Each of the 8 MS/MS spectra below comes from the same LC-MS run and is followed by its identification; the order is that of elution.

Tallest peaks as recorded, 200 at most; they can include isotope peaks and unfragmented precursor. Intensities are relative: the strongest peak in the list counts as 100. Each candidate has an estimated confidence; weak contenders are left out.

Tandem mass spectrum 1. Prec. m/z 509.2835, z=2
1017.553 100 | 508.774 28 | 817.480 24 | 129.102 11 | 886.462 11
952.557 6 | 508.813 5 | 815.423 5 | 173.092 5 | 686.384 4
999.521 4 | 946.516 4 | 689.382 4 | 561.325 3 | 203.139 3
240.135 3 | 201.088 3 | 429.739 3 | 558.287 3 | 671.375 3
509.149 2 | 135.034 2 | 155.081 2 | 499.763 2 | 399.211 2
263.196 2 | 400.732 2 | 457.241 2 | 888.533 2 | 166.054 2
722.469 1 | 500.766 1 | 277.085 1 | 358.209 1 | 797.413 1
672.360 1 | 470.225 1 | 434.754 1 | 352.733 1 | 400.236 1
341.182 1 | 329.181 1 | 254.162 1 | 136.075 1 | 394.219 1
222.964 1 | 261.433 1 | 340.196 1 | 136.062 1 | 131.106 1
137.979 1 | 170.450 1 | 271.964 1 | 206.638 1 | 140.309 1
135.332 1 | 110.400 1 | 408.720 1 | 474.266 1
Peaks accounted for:
  203.139 y2 +AL
  561.325 y5 +TKE
  689.382 y6 +Q
  817.480 y7 +K
  946.516 y8 +E
  201.088 b2 +AE
  329.181 b3 +K
  457.241 b4 +Q
  558.287 b5 +T
  686.384 b6 +K
  815.423 b7 +E
  886.462 b8 +A
  671.375 y6-H2O
  672.360 y6-NH3
  400.236 y7-H2O^2
  400.732 y7-NH3^2
  797.413 b7-H2O
  399.211 b7-H2O^2
  173.092 a2
  1017.553 precursor
  340.196 KQT-H2O internal
  358.209 KQT internal
Match: AEKQTKEAL
Confidence in the match: firm

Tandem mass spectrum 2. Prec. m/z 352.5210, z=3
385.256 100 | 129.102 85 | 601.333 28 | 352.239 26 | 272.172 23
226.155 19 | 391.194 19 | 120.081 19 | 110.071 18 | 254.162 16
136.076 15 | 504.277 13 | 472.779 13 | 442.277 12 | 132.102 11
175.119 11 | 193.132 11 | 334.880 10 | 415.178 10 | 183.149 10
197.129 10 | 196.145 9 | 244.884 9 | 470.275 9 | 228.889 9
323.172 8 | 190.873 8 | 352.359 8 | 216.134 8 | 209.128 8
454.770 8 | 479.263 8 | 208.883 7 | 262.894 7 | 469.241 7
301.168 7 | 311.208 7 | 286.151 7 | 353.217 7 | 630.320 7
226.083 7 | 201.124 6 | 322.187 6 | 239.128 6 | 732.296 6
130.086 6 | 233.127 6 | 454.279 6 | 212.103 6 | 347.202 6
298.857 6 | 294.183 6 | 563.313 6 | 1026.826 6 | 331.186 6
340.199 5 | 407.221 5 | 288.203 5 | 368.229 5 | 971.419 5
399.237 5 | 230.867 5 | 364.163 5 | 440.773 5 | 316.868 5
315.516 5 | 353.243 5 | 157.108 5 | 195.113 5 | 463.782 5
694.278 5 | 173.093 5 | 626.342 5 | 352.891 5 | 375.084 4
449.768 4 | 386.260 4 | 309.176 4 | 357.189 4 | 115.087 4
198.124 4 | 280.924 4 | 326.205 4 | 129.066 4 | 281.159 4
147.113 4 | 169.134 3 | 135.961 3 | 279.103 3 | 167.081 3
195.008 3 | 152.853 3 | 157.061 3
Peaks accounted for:
  132.102 y1 +L
  288.203 y2 +R
  385.256 y3 +P
  193.132 y3^2
  226.155 b2 +KP
  340.199 b3 +N
  469.241 b4 +E
  368.229 y3-NH3
  209.128 b2-NH3
  322.187 b3-H2O
  323.172 b3-NH3
  386.260 y3 isotope
Match: KPNESDPRL
Confidence in the match: firm

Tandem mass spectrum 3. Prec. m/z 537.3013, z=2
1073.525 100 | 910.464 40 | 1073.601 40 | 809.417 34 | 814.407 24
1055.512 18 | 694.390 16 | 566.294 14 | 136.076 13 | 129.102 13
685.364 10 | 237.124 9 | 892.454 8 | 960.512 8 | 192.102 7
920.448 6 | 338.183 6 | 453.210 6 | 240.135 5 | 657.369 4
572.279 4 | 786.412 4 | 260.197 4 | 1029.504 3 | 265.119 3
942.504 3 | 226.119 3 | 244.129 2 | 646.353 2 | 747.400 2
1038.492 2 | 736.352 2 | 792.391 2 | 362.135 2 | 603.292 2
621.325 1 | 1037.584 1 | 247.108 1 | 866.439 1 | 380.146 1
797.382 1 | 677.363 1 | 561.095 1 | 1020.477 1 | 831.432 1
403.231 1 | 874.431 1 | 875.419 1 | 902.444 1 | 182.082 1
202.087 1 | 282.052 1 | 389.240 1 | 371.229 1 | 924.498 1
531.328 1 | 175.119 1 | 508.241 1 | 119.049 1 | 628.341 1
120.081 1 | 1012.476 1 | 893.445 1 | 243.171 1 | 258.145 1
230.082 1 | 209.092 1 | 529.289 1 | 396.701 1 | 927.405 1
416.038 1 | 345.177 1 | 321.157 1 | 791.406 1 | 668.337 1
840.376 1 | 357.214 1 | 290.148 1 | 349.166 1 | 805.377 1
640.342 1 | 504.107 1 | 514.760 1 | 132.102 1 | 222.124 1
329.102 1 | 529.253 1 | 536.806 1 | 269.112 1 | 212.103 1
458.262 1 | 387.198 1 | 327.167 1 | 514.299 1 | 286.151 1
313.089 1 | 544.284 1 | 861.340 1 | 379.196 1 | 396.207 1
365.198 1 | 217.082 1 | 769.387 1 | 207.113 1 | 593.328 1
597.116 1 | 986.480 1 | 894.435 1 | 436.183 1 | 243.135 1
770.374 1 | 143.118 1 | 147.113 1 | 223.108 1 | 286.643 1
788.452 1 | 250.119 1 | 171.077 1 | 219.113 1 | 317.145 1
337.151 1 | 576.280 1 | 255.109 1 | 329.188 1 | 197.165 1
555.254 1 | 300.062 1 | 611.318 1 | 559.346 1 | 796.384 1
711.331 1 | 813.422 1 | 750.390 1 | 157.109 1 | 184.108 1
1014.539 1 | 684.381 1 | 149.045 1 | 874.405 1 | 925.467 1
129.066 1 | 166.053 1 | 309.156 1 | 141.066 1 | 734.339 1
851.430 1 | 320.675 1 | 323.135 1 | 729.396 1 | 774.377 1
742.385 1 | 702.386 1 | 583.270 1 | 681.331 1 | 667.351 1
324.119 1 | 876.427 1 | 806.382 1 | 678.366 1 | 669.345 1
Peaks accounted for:
  132.102 y1 +L
  260.197 y2 +K
  389.240 y3 +E
  559.346 y5 +GI
  788.452 y7 +TQ
  286.151 b2 +RE
  387.198 b3 +T
  572.279 b5 +QG
  286.643 b5^2
  685.364 b6 +I
  814.407 b7 +E
  942.504 b8 +K
  243.171 y2-NH3
  371.229 y3-H2O
  555.254 b5-NH3
  667.351 b6-H2O
  668.337 b6-NH3
  797.382 b7-NH3
  924.498 b8-H2O
  925.467 b8-NH3
  544.284 a5
  657.369 a6
  786.412 a7
  1073.601 precursor
  669.345 b6-NH3 isotope
Match: RETQGIEKL
Confidence in the match: good
Likely co-fragmented peptide: YTDKIDRY (2+), giving y1 182.082, b2 265.119, y2 338.183, b3 380.146, y3 453.210, b4 508.241, y4 566.294, b5 621.325, y5 694.390, b6 736.352, y6 809.417, b7 892.454, y7 910.464

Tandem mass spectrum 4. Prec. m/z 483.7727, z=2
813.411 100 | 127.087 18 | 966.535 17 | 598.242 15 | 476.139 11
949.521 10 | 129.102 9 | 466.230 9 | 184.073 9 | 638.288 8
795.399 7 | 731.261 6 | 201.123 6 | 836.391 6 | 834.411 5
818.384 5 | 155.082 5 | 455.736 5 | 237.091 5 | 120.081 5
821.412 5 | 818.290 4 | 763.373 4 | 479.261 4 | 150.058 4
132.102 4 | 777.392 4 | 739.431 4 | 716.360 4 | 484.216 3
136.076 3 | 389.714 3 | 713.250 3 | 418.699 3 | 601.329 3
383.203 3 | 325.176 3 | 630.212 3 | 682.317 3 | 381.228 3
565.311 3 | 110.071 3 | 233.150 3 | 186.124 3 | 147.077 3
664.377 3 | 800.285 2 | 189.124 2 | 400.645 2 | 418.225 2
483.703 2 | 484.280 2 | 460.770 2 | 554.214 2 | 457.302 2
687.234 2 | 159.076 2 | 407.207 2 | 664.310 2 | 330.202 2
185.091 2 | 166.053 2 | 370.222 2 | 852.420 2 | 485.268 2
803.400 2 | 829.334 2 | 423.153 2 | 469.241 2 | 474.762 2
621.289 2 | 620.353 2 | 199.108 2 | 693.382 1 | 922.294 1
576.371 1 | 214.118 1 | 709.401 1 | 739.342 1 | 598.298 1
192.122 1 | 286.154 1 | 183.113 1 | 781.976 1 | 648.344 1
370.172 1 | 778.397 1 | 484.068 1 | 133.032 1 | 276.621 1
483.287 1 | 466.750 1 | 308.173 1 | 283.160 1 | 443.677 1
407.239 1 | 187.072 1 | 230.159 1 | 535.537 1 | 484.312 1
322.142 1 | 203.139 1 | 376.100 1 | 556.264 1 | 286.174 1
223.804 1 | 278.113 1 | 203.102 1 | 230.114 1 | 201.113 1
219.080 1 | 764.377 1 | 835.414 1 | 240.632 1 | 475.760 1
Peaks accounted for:
  132.102 y1 +L
  189.124 y2 +G
  709.401 y7
  565.311 b5
  283.160 b5^2
  664.377 b6 +V
  389.714 b7^2 +N
  418.225 b8^2 +G
  821.412 y8-NH3
  474.762 precursor-H2O^2
  966.535 precursor
  110.071 imm. H
Match: KELGHVNGL
Confidence in the match: good
Likely co-fragmented peptide: GPPDRDPTL (2+), giving b2 155.082, y2 233.150, y3 330.202, y5 601.329, b6 638.288, y6 716.360, y7 813.411, b8 836.391

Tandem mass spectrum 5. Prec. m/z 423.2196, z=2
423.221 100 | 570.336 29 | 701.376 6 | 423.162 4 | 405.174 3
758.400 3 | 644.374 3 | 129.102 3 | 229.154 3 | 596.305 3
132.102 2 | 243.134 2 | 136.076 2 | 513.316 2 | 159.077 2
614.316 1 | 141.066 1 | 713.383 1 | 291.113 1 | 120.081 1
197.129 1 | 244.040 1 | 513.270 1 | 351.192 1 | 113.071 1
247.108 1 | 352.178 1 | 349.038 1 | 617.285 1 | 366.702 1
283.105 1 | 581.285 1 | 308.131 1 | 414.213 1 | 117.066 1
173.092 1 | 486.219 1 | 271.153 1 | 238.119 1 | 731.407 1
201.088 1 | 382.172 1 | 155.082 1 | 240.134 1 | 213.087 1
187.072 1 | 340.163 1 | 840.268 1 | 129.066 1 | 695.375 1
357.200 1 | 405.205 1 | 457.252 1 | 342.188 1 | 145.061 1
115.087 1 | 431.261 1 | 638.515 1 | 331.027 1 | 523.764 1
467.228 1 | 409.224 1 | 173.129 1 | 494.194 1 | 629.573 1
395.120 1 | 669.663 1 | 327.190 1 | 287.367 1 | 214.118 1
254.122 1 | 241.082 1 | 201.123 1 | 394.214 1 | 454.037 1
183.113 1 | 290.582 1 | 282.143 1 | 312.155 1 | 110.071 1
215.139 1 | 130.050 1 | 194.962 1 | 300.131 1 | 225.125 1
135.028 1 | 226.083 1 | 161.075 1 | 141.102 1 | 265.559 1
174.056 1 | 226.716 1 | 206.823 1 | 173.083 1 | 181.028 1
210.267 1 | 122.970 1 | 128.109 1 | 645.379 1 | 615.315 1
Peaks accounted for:
  132.102 y1 +L
  229.154 y2 +P
  513.316 y5 +GRA
  570.336 y6 +G
  701.376 y7 +M
  351.192 y7^2
  758.400 y8 +G
  145.061 b2 +SG
  617.285 b7
  117.066 a2
  414.213 precursor-H2O^2
  423.221 precursor^2
  271.153 GGR internal
  342.188 GGRA internal
Match: SGMGGRAPL
Confidence in the match: firm

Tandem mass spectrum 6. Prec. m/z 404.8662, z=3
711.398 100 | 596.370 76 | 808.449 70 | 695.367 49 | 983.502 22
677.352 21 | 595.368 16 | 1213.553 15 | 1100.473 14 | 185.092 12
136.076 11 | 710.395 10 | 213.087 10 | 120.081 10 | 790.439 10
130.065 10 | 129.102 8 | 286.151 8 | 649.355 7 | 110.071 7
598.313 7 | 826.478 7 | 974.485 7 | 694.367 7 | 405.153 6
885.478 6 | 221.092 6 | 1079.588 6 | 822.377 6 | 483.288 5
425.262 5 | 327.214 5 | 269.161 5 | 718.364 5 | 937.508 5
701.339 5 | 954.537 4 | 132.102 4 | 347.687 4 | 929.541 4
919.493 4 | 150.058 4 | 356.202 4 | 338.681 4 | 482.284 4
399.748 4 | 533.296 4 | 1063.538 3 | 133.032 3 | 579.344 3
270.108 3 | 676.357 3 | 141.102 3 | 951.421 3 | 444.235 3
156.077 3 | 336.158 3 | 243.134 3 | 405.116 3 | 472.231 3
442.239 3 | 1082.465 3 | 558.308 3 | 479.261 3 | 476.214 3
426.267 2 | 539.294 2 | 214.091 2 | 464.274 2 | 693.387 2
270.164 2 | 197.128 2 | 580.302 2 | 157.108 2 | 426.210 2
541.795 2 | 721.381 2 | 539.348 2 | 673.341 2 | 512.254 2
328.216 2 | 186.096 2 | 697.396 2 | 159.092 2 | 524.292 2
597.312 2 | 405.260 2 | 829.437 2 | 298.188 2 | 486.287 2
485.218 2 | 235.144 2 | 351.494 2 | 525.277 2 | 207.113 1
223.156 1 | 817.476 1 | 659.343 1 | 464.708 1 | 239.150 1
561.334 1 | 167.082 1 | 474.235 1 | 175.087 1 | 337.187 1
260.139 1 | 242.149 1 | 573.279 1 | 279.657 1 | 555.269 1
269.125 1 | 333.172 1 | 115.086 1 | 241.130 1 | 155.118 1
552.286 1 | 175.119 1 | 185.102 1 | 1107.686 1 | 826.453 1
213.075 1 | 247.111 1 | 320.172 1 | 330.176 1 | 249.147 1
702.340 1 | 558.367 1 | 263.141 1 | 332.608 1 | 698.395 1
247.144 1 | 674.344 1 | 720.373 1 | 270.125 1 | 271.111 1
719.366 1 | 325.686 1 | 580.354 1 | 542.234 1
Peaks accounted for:
  150.058 y1 +M
  512.254 y4 +KYA
  286.151 b2 +RE
  472.231 b3 +W
  573.279 b4 +T
  701.339 b5 +Q
  829.437 b6 +K
  1063.538 b8 +YA
  269.125 b2-NH3
  555.269 b4-H2O
  974.485 b7-H2O
  444.235 a3
  673.341 a5
  136.076 imm. Y
  159.092 imm. W
  674.344 a5 isotope
  702.340 b5 isotope
Match: REWTQKYAM
Confidence in the match: good

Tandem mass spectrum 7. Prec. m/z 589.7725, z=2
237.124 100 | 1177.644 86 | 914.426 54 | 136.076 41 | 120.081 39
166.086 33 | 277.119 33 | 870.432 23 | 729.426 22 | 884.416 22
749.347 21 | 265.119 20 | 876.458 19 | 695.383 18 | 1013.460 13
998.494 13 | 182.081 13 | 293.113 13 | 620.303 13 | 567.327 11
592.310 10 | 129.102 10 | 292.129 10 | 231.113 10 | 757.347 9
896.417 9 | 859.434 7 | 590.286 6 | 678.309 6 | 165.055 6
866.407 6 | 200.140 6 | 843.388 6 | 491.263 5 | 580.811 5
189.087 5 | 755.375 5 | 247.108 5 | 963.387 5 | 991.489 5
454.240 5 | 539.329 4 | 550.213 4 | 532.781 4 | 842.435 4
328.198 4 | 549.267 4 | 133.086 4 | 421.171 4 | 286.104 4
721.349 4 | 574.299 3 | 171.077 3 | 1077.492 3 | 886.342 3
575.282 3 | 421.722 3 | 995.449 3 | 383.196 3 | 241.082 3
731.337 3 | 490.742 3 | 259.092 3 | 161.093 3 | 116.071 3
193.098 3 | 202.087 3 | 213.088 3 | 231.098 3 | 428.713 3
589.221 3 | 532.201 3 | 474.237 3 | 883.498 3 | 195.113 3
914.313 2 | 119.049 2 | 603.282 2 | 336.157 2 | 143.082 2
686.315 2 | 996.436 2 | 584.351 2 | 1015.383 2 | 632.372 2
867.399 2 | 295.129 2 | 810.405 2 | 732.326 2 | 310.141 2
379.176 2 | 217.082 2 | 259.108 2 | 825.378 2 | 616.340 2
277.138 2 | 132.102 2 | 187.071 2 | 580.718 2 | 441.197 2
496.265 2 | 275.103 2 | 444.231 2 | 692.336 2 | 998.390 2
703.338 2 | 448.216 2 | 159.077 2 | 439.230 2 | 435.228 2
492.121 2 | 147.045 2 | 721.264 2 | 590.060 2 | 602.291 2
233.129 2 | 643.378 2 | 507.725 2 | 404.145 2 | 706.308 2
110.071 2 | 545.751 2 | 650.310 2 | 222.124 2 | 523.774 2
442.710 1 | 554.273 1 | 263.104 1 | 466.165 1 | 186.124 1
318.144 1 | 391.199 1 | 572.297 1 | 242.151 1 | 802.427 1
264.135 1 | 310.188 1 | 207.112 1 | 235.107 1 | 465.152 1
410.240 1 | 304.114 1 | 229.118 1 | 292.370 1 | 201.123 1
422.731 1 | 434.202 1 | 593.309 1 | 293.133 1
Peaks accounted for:
  166.086 y1 +F
  295.129 y2 +E
  843.388 y6
  914.426 y7 +A
  1077.492 y8 +Y
  265.119 b2 +TY
  336.157 b3 +A
  592.310 b5 +KQ
  755.375 b6 +Y
  884.416 b7 +E
  442.710 b7^2
  1013.460 b8 +E
  277.119 y2-H2O
  825.378 y6-H2O
  896.417 y7-H2O
  247.108 b2-H2O
  318.144 b3-H2O
  574.299 b5-H2O
  575.282 b5-NH3
  866.407 b7-H2O
  434.202 b7-NH3^2
  995.449 b8-H2O
  996.436 b8-NH3
  237.124 a2
  200.140 AK internal
  207.112 YA-CO internal
  231.098 EE-CO internal
  235.107 YA internal
  241.082 EE-H2O internal
  259.092 EE internal
  264.135 QY-CO internal
  275.103 YE-H2O internal
  292.129 QY internal
  293.113 YE internal
  328.198 AKQ internal
  421.171 QYE internal
  491.263 YAKQ internal
  549.267 KQYE internal
  550.213 QYEE internal
  120.081 imm. F
  136.076 imm. Y
  293.133 QY internal isotope
  593.309 b5 isotope
Match: TYAKQYEEF
Confidence in the match: firm

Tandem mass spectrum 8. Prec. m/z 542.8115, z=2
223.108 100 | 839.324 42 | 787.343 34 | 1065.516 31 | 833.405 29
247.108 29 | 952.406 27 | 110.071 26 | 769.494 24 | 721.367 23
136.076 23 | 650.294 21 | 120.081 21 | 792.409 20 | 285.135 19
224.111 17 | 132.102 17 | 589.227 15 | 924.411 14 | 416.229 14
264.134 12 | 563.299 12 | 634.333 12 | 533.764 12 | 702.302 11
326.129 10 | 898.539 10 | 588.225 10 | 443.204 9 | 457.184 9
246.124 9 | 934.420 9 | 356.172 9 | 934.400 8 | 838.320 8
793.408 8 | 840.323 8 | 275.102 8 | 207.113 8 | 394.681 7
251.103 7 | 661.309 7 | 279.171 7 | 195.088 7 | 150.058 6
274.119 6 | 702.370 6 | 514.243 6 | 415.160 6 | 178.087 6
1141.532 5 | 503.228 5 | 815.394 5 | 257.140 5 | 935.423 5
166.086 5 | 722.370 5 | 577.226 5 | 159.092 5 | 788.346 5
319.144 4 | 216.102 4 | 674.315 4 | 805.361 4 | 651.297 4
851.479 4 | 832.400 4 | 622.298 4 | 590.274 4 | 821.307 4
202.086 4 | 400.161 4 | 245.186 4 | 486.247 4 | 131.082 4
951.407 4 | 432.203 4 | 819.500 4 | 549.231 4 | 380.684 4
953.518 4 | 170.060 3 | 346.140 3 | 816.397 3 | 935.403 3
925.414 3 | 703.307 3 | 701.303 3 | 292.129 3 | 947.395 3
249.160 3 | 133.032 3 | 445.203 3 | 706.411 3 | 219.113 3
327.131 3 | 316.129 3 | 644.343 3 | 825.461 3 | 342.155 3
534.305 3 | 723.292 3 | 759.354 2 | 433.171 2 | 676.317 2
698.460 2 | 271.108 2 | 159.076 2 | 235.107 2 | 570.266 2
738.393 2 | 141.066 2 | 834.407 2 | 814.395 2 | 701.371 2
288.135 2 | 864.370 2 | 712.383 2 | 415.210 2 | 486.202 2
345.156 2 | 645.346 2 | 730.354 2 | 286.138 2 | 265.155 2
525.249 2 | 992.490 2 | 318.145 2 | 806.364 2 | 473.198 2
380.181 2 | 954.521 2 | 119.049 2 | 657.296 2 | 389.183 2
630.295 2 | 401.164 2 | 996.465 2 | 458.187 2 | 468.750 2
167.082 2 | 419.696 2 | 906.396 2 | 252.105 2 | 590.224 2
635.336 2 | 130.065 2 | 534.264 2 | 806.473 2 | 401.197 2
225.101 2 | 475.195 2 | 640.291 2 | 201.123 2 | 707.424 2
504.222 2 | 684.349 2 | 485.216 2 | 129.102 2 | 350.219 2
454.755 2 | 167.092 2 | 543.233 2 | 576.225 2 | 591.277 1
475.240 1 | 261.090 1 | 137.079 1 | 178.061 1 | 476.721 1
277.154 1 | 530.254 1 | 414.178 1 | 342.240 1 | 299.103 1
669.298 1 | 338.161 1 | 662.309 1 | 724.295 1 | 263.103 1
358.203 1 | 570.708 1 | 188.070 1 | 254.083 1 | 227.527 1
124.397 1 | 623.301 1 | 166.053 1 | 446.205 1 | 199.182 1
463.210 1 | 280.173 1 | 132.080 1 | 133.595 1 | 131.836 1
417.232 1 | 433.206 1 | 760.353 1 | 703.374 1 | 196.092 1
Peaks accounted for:
  132.102 y1 +L
  245.186 y2 +L
  342.240 y3 +P
  698.460 y6 +SRI
  769.494 y7 +A
  898.539 y8 +E
  316.129 b2 +WE
  630.295 b5 +ASR
  953.518 b8 +IPL
  468.750 b8-NH3^2
  288.135 a2
  159.092 imm. W
  954.521 b8 isotope
Match: WEASRIPLL
Confidence in the match: good
Likely co-fragmented peptide: QYASAFHFL (2+), giving y2 279.171, b2 292.129, y3 416.229, y4 563.299, y5 634.333, y6 721.367, y7 792.409, b7 805.361

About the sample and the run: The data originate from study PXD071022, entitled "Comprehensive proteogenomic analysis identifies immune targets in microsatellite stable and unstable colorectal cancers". Source species: Homo sapiens. The sample: material: primary tumor tissue (large intestine); clinical group: colorectal adenocarcinoma; extract: HLA class I peptides (W6/32 immunoprecipitation). No enzymatic digestion preceded the measurement of these peptides. Recorded on Orbitrap Ascend.